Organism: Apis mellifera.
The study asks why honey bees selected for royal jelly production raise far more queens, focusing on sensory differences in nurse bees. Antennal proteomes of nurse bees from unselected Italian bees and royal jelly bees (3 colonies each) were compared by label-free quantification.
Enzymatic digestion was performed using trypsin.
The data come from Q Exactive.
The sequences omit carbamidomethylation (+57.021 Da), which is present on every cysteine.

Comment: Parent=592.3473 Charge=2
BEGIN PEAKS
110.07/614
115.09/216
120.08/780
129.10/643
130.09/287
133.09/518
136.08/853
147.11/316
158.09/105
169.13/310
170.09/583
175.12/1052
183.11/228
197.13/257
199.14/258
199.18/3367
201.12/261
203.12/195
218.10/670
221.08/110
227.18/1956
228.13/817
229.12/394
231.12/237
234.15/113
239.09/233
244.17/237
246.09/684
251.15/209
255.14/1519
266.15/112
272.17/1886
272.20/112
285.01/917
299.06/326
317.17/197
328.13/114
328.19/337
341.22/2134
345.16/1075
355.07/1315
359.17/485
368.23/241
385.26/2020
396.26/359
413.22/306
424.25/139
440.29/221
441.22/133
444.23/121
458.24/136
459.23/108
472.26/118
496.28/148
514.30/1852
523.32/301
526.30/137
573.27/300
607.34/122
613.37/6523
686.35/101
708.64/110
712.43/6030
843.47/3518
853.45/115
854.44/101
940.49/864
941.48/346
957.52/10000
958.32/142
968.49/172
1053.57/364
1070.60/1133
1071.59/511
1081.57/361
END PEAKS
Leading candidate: ILNMVVEIPR (99%)
Chemical formula: C53H94N14O14S; Calculated monoisotopic mass: 1182.6795 Da; Share of listed intensity explained: 79%; Cleavages seen: 9 of 9; Organism: Apis mellifera; Precursor neutral mass: 1182.680 Da; Stretches of unproven order: none
Fragment matches: y(1)-NH3 = 158.09 | y(1) = 175.12 | internal VV = 199.14 | a(2) = 199.18 | internal VE-CO = 201.12 | internal MV-CO = 203.12 | internal NM-CO = 218.10 | b(2) = 227.18 | internal LN = 228.13 | internal VE = 229.12 | internal MV = 231.12 | internal NM = 246.09 | y(2)-NH3 = 255.14 | y(2) = 272.17 | internal VVE = 328.19 | b(3) = 341.22 | internal NMV = 345.16 | internal LNM = 359.17 | y(3)-NH3 = 368.23 | y(3) = 385.26 | internal NMVV = 444.23 | internal LNMV = 458.24 | internal MVVE = 459.23 | b(4) = 472.26 | y(4)-H2O = 496.28 | y(4) = 514.30 | y(5) = 613.37 | y(6) = 712.43 | y(7) = 843.47 | y(8)-NH3 = 940.49 | y(8) = 957.52 | y(9)-NH3 = 1053.57 | y(9) = 1070.60